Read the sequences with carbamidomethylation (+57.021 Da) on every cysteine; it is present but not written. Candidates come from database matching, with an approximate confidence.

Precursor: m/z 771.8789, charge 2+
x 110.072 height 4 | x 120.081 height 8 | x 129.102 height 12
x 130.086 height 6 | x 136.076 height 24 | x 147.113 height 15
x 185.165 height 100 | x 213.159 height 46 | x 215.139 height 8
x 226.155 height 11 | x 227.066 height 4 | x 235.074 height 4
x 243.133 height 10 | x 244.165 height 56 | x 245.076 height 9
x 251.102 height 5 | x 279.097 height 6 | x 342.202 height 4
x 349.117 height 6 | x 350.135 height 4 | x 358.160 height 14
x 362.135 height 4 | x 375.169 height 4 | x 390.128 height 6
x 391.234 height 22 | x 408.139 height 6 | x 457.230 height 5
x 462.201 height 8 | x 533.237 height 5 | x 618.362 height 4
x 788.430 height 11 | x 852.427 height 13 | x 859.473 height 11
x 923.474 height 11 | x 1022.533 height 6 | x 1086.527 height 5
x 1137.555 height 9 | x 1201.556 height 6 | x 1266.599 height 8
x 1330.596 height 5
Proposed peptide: VLEDYASM(+15.99)NLFPK [99%]
Mods: oxidation on M8 | Theoretical neutral mass: 1541.7436 Da | Matched intensity: 93% | Cleavages seen: 8 of 12 | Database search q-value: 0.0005 | Precursor neutral mass: 1541.743 Da
Fragment matches:
120.081	imm(F)
129.102	y1-H2O
130.086	y1-NH3
136.076	imm(Y)
147.113	y1
185.165	a2
213.159	b2
215.139	int. LE-CO
226.155	y2-H2O
227.066	int. ED-H2O
235.074	int. SM(+15.99)
243.133	int. LE
244.165	y2
245.076	int. ED
251.102	int. DY-CO
279.097	int. DY
342.202	b3
349.117	int. SM(+15.99)N
350.135	int. DYA
358.160	int. LED
375.169	int. M(+15.99)NL
390.128	int. EDY-H2O
391.234	y3
408.139	int. EDY
457.230	b4
462.201	int. SM(+15.99)NL
618.362	y5
788.430	y7-CH4SO
852.427	y7
1022.533	y9-CH4SO
1086.527	y9
1137.555	y10-CH4SO
1201.556	y10
1266.599	y11-CH4SO
1330.596	y11

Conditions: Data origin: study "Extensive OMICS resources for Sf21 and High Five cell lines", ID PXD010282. The study covers Spodoptera frugiperda and Trichoplusia ni. Proteins were subjected to digestion with trypsin. Fragment m/z values are singly charged equivalents where a charge could be assigned, and as recorded otherwise.